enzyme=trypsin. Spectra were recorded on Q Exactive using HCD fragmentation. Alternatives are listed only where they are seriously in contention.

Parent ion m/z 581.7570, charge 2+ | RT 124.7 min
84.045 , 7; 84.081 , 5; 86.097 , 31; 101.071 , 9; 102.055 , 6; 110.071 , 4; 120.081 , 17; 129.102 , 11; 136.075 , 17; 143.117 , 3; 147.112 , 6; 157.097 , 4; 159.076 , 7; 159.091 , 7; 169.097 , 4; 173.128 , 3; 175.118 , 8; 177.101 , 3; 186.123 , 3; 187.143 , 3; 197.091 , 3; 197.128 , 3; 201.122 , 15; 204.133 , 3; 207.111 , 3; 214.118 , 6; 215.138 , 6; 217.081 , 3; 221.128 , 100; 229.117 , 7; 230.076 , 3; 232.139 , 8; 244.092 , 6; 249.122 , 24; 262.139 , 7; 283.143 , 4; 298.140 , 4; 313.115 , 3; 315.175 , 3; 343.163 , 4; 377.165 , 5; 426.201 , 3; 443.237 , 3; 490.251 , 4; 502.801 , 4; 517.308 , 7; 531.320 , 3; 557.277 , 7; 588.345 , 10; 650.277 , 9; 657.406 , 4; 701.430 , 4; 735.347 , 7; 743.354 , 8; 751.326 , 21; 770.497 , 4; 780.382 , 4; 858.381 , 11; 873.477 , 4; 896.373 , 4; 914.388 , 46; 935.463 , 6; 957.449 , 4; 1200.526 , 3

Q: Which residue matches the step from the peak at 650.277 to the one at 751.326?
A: gap=101.049; residue=threonine (T); residue mass=101.048

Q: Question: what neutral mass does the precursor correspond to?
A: It comes to 1161.499 Da, via (m/z − 1.00728) × 2.

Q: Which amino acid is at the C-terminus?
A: Lysine, K.

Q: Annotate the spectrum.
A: [(84.081, "imm(K-NH3)"), (86.097, "imm(L/I)"), (120.081, "imm(F)"), (129.102, "y1-H2O"), (136.075, "imm(Y)"), (147.112, "y1"), (201.122, "internal LD-CO"), (221.128, "a2"), (229.117, "internal LD"), (249.122, "b2"), (262.139, "y2"), (377.165, "y3"), (490.251, "y4"), (650.277, "y5"), (751.326, "y6"), (896.373, "y7-H2O"), (914.388, "y7")]

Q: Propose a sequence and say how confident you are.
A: TFYTC(+57.02)LDDK
ID confidence: 0.99

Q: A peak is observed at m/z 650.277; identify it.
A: The ion y5 gives the peak at m/z 650.277; it corresponds to the last 5 residues (CLDDK), charge 1+.